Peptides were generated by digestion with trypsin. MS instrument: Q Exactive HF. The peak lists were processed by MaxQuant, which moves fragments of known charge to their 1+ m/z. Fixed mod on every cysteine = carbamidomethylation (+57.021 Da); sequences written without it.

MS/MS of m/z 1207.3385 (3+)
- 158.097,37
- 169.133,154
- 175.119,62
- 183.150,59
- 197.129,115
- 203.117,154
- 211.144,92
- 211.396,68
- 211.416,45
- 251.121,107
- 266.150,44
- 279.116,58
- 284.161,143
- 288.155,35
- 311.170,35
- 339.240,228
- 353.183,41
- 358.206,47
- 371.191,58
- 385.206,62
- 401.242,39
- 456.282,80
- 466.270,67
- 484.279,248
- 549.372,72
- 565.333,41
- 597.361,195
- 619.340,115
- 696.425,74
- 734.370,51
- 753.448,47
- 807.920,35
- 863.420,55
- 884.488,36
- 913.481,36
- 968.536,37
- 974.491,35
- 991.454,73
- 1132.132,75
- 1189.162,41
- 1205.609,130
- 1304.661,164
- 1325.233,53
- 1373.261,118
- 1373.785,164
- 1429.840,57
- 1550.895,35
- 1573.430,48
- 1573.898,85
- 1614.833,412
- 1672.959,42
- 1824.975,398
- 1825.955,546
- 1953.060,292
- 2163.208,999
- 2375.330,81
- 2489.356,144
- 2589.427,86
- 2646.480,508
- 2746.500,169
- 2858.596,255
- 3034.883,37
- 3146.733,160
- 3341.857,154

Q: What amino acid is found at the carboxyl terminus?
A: It is arginine (R).

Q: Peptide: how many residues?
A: 33 residues.

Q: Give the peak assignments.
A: 2163.208 (y(19)), 2646.480 (y(24)), 1614.833 (y(14)), 1824.975 (y(16)), 1953.060 (y(17)), 2858.596 (y(26)), 484.279 (int PVSSL), 339.240 (int PIK), 597.361 (int PVSSLI), 1304.661 (y(11)), 169.133 (int PV-CO), 3341.857 (y(31)), 284.161 (int PVS), 1205.609 (y(10)), 1373.261 (y(25)^2), 619.340 (y(5)), 197.129 (int PV), 251.121 (a(2)), 211.144 (int PI), 2589.427 (y(23)), 2375.330 (y(21)), 991.454 (y(8)), 549.372 (int PIKPL), 175.119 (y(1)), 385.206 (int GVDL), 183.150 (int PI-CO), 371.191 (int LQE), 279.116 (b(2)), 1429.840 (y(26)^2), 863.420 (y(7)), 734.370 (y(6)), 266.150 (int PVS-H2O), 353.183 (int LQE-H2O), 401.242 (int SSLI), 968.536 (y(17)-NH3^2), 288.155 (int SSL), 807.920 (y(14)^2), 311.170 (int PNV)

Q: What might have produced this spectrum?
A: FMPVSSLIVGVDLVPIKPLPNVVTLQEDITTER
Est. probability: 0.99

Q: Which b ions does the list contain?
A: b2.